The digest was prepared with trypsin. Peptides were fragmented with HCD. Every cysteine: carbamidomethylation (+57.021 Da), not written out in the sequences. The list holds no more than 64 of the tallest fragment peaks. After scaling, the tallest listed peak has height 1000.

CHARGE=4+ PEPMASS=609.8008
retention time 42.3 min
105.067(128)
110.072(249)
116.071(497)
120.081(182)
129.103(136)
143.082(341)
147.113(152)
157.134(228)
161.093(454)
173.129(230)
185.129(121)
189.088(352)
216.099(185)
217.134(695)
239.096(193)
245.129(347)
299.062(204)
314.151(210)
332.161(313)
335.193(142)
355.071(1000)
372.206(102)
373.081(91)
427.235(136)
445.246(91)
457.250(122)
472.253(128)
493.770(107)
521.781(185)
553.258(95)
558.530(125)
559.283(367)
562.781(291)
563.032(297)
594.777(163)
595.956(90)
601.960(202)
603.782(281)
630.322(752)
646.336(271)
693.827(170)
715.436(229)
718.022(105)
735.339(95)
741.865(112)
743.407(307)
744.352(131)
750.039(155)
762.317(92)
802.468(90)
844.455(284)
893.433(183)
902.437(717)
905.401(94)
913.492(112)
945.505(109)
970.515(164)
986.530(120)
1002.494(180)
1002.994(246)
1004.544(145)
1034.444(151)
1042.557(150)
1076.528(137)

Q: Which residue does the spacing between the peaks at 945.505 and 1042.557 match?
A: Taking the difference yields 97.052, in agreement with proline (P), residue mass 97.053.

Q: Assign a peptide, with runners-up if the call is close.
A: STPFSIPSHHSDTPTTLASHSTK
Est. probability: 99%
Other possibilities: none close

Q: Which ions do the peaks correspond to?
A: [(110.07, "H immonium"), (116.07, "y2-NH3 2+"), (120.08, "F immonium"), (129.10, "y1-H2O"), (147.11, "y1"), (157.13, "internal LA-CO"), (161.09, "a2"), (185.13, "internal LA"), (189.09, "b2"), (217.13, "internal PF-CO"), (245.13, "internal PF"), (314.15, "internal PFS-H2O"), (332.16, "internal PFS"), (335.19, "y3"), (372.21, "y7 2+"), (445.25, "internal PFSI"), (472.25, "y4"), (521.78, "y10 2+"), (559.28, "y5"), (562.78, "y21 4+"), (563.03, "y21 4+ iso1"), (601.96, "y17 3+"), (630.32, "y6"), (741.87, "y14 2+"), (743.41, "y7"), (750.04, "y21 3+"), (844.46, "y8"), (893.43, "y17-H2O 2+"), (902.44, "y17 2+"), (945.51, "y9"), (1002.49, "y19 2+"), (1002.99, "y19 2+ iso1"), (1042.56, "y10")]